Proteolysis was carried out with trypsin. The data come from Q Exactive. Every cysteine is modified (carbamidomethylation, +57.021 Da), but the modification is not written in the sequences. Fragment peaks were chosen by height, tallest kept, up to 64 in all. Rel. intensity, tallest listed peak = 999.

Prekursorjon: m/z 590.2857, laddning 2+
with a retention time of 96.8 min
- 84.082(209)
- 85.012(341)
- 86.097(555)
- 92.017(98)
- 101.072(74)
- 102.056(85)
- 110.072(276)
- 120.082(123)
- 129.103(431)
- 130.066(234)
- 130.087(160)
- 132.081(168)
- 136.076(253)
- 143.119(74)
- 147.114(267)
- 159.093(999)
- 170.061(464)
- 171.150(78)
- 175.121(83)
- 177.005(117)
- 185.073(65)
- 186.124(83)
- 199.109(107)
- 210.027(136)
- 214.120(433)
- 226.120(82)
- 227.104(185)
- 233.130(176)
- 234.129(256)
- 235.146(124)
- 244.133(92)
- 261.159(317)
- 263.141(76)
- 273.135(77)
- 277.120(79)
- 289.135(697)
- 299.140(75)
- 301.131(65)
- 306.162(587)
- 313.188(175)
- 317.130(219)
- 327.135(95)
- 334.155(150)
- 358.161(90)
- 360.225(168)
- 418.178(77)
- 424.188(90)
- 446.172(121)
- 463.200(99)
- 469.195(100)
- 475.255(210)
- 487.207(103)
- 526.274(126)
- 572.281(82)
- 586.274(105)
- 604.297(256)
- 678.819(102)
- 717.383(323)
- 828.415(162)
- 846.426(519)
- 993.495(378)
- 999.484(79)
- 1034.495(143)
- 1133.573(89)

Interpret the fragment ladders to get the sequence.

The 2+ precursor at m/z 590.2857 corresponds to a neutral mass of 1178.557 Da.

y series from the C-terminal end, starting value H2O + H+ (19.018):
y1 147.114: +128.096 = K
y2 261.159: +114.045 = N
y3 360.225: +99.066 = V
y4 475.255: +115.030 = D
y5 604.297: +129.042 = E
y6 717.383: +113.086 = L/I
y7 846.426: +129.043 = E
y8 993.495: +147.069 = F
Remaining mass between the last y ion and MH+: 186.07 = W

Take a proton (1.007) as the start and read the b series from the N-terminus:
b2 334.155: +333.148 = possibly F + W
b3 463.200: +129.045 = E

The matched peptide is WFEIEDVNK, calculated mass 1178.561 Da. The masses do not tell L from I, so that choice is not read from the ladders.

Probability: 0.99
Assigned peaks: 84.08 [imm K-17]; 86.10 [imm L/I]; 102.06 [imm E]; 120.08 [imm F]; 129.10 [y1-18]; 130.09 [y1-17]; 147.11 [y1]; 159.09 [imm W]; 186.12 [int(VN-28)]; 214.12 [int(VN)]; 244.13 [y2-17]; 261.16 [y2]; 277.12 [int(FE)]; 306.16 [a2]; 334.16 [b2]; 358.16 [int(IED)]; 360.23 [y3]; 463.20 [b3]; 475.26 [y4]; 487.21 [int(EIED)]; 604.30 [y5]; 717.38 [y6]; 828.42 [y7-18]; 846.43 [y7]; 993.50 [y8]